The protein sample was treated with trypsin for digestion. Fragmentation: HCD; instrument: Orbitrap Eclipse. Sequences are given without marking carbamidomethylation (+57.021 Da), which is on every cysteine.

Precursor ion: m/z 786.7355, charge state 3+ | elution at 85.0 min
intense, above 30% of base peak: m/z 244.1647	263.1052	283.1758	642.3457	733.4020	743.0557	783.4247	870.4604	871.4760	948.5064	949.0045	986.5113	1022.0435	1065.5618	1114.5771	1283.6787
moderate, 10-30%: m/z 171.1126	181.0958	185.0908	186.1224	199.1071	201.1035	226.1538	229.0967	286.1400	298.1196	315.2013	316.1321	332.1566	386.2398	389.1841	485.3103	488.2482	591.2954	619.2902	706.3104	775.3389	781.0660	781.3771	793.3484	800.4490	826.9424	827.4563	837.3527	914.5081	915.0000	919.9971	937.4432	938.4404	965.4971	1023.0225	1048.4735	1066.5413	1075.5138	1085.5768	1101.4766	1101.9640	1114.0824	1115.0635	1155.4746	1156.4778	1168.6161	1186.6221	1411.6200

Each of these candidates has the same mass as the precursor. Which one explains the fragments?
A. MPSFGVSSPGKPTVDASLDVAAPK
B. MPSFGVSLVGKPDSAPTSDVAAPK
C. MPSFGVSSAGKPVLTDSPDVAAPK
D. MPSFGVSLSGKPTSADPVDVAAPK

A

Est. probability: 0.99
What each peak is: 244.16 -> y2 | 283.18 -> internal PGK | 1283.68 -> y13 | 949.00 -> y20++ isotope | 642.35 -> y13++ | 948.51 -> y20++ | 986.51 -> y10 | 870.46 -> y18++ | 783.42 -> y16++ | 871.48 -> y9 | 1065.56 -> y22++ | 1114.58 -> y23++ isotope | 1022.04 -> y21++ | 743.06 -> y23+++ | 316.13 -> b3 | 488.25 -> internal PSFGV | 199.11 -> internal PT | 1085.58 -> y11 | 1114.08 -> y23++ | 619.29 -> b6 | 937.44 -> b19++ | 286.14 -> internal VDA | 800.45 -> y8 | 229.10 -> b2 | 201.10 -> a2 | 793.35 -> b8 | 315.20 -> y3 | 485.31 -> y5 | 181.10 -> internal PT-H2O | 1186.62 -> y12 | 920.00 -> y19++ | 185.09 -> internal PS | 226.15 -> y2-H2O | 781.07 -> precursor-NH3+++ | 1075.51 -> b11 | 775.34 -> b8-H2O | 1168.62 -> y12-H2O | 591.30 -> a6 | 826.94 -> y17++ | 298.12 -> b3-H2O | 706.31 -> b7 | 386.24 -> y4 | 171.11 -> internal VA | 332.16 -> internal PSF | 186.12 -> internal GK